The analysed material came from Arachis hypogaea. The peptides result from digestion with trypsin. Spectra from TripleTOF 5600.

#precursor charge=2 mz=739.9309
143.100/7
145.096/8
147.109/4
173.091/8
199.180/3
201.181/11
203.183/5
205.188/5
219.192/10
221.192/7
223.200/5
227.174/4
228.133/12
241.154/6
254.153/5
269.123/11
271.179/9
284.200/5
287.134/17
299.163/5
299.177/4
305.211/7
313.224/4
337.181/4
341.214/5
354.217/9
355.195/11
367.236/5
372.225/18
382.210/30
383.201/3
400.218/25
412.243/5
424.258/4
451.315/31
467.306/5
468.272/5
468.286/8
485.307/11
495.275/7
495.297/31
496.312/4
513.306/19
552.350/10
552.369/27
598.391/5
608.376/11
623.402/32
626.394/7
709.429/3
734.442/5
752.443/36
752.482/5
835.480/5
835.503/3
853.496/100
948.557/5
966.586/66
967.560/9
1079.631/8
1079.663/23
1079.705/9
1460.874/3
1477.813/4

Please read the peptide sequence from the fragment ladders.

The neutral mass of the precursor (m/z 739.9309, 2+) is 1477.847 Da.

Take water plus a proton (19.018) as the start and read the y series from the C-terminus:
y1 451.315: +432.297 = K(+304.21)
y2 552.369: +101.054 = T
y3 623.402: +71.033 = A
y4 752.443: +129.041 = E
y5 853.496: +101.053 = T
y6 966.586: +113.090 = L/I
y7 1079.663: +113.077 = L/I
MH+ exceeds the last y ion by 399.19, corresponding to a stretch that the mass alone does not identify

b-ion series, N-terminus onward, starting at 1.007 (a proton):
b2 173.091: +172.084 = possibly A + T
b 287.134: +114.043 = a gap consistent with N, or G + G
b 400.218: +113.084 = L/I
b 513.306: +113.088 = L/I
b 626.394: +113.088 = L/I

What the steps support is {172.084}{114.043}LLLTEATK(itraq8); they leave the rest open. Leu and Ile weigh the same, so both are written L.

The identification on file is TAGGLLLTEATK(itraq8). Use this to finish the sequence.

TA accounts for the 172.084 gap (calc. 172.085).
GG accounts for the 114.043 gap (calc. 114.043).
Total: 1477.866 Da calculated, 1477.847 Da from the precursor.

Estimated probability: 0.99
Ion assignments: 145.096: a2, 173.091: b2, 199.180: int(LL-CO), 227.174: int(LL), 228.133: int(GGL), 269.123: b4-H2O, 287.134: b4, 305.211: whole tag, 372.225: a5, 382.210: b5-H2O, 400.218: b5, 451.315: y1, 485.307: a6, 495.297: b6-H2O, 513.306: b6, 552.369: y2, 598.391: a7, 608.376: b7-H2O, 623.402: y3, 626.394: b7, 709.429: b8-H2O, 734.442: y4-H2O, 752.443: y4, 835.480: y5-H2O, 853.496: y5, 948.557: y6-H2O, 966.586: y6, 1079.663: y7